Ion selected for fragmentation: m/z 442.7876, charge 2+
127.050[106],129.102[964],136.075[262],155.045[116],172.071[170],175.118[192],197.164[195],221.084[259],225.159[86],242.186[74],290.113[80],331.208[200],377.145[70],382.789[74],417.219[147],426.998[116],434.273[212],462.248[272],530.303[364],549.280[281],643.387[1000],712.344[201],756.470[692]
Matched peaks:
175.12	y1
417.22	y3
530.30	y4
643.39	y5
756.47	y6
242.19	b2
225.16	b2-17
434.27	precursor-17^2+
Sequence: KLLLNQR - firm
Modified residues: none
Formula: C39H73N13O10
Matched intensity: 45%
Cleavages seen: 5 of 6
Residues whose order the peaks leave open: N5-Q6
Likely interfering peptide: GNYSMGVR (2+, m/z 442.21): b2 172.07, y3 331.21, y4 462.25, y5 549.28, y6 712.34

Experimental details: Sample species: Escherichia coli. Enzyme used for proteolysis: trypsin. Source instrument: Orbitrap Astral.